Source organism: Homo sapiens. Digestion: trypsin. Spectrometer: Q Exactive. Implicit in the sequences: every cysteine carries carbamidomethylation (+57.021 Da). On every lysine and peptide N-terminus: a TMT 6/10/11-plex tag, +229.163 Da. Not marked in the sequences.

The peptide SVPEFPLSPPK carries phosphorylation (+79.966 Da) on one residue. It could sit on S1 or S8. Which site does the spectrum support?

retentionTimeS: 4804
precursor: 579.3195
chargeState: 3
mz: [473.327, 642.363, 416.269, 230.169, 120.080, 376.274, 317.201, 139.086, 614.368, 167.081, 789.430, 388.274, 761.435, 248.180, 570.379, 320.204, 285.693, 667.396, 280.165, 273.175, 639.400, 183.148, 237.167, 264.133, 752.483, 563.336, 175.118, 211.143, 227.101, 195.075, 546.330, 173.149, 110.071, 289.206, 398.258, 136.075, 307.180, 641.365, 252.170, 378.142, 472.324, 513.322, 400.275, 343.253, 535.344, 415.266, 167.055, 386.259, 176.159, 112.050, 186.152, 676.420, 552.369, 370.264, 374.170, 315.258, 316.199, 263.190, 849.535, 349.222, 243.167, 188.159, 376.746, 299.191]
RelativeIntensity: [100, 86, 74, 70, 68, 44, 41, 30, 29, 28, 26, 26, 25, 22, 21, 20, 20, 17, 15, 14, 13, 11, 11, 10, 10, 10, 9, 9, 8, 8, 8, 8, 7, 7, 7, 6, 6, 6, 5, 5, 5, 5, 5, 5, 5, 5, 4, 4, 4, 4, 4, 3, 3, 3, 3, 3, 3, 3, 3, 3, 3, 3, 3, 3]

S8 fits b1 at 317.201, b2 at 416.269 and b4 at 642.363; the alternative, S1, fails to. Result: site S8, SVPEFPLS(+79.97)PPK.

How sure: 99%
What each peak is: 120.080 (Imm-F), 183.148 (internal PL-CO), 211.143 (internal PL), 227.101 (internal PE), 230.169 (tag ion), 237.167 (y2(2+)), 285.693 (y3(2+)), 289.206 (a1), 317.201 (b1), 320.204 (y4-H3PO4(2+)), 374.170 (internal PEF), 376.274 (y1), 376.746 (y5-H3PO4(2+)), 378.142 (internal PLS(+79.97)), 388.274 (a2), 398.258 (b2-H2O), 416.269 (b2), 473.327 (y2), 513.322 (b3), 552.369 (y3-H2O), 570.379 (y3), 614.368 (a4), 639.400 (y4-H3PO4), 642.363 (b4), 752.483 (y5-H3PO4), 761.435 (a5), 789.430 (b5), 849.535 (y6-H3PO4)